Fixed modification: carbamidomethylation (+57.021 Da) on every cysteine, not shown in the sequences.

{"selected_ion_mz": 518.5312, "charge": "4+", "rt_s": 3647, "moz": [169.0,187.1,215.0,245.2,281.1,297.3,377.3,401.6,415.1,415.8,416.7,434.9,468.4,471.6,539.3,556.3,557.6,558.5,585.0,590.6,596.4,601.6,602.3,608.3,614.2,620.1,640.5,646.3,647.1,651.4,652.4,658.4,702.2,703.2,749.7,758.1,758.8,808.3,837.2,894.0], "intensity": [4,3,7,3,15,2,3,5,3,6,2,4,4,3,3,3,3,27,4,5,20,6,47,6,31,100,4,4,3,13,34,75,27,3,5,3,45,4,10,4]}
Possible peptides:
1) VDANGVLTVSAVDKSGKGKPE [confident, 99%]
Mods: none
Calculated monoisotopic mass: 2070.0957 Da
Intensity explained: 67%
Bond coverage: 7 of 20
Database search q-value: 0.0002
From protein: Endoplasmic reticulum chaperone BiP (bip1, P36604)
Residues: 507-527
Protein's organism: Schizosaccharomyces pombe
Order taken from the database: N4-V6, L7-V9, S10-D13, K14-K19, P20-E21
Annotated peaks:
b2+	215.0
y2+	245.2
y8++	415.8
b6+	556.3
y11++ or y5+	558.5
y18+++	596.4
y12++	602.3
y19+++	620.1
y13++ or b7-H2O+	651.4
y20+++	658.4
y14++ or y7+	702.2
y15++	758.8

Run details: Sample source (organism): Schizosaccharomyces pombe OY26. Sample conditions: strain: oy26; material: whole cell lysate; extract: in-gel digest with GluC. Protein digestion was performed with Glu-C. Which instrument and fragmentation? LTQ Orbitrap Elite and CID. Low-resolution MS/MS; allow 0.5 m/z on fragment masses.